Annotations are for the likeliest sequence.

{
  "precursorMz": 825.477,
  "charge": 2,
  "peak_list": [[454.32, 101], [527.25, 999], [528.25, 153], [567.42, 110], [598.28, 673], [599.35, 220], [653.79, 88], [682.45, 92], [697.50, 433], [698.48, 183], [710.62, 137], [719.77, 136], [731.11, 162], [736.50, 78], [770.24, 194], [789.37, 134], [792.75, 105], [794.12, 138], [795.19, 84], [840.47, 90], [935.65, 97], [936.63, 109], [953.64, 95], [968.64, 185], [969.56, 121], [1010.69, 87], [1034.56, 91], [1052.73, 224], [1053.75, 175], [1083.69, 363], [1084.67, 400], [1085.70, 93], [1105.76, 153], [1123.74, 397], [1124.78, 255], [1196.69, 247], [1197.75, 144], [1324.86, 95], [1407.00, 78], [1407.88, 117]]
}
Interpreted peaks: y5 527.25, y6 598.28, y7 697.50, y10 968.64, y11 1083.69, y12 1196.69, y13 1324.86, b4 454.32, b5 567.42, b6 682.45, b8 840.47, b9 953.64, b10 1052.73, b11 1123.74, b14 1407.00, y14-18^2 710.62, b9-18 935.65, b9-17 936.63, b11-18 1105.76, y5 isotope 528.25, y6 isotope 599.35, y7 isotope 698.48, y10 isotope 969.56, b10 isotope 1053.75, b11 isotope 1124.78, y12 isotope 1197.75
Interpretation: LVIQIDGTIVAPGEPK - 99%
Molecular formula: C75H128N18O23
Matched intensity: 76%

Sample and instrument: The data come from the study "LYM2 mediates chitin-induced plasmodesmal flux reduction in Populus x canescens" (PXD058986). Material from Populus tremula x Populus alba was analysed. Experimental condition: strain: INRA 717-1B4; material: leaf; extract: chitin bead affinity pull-down, SDS-PAGE gel slice in-gel tryptic digest. Enzyme: trypsin. Run on LTQ Orbitrap Velos. The fragment scans are low resolution (about ±0.5 m/z).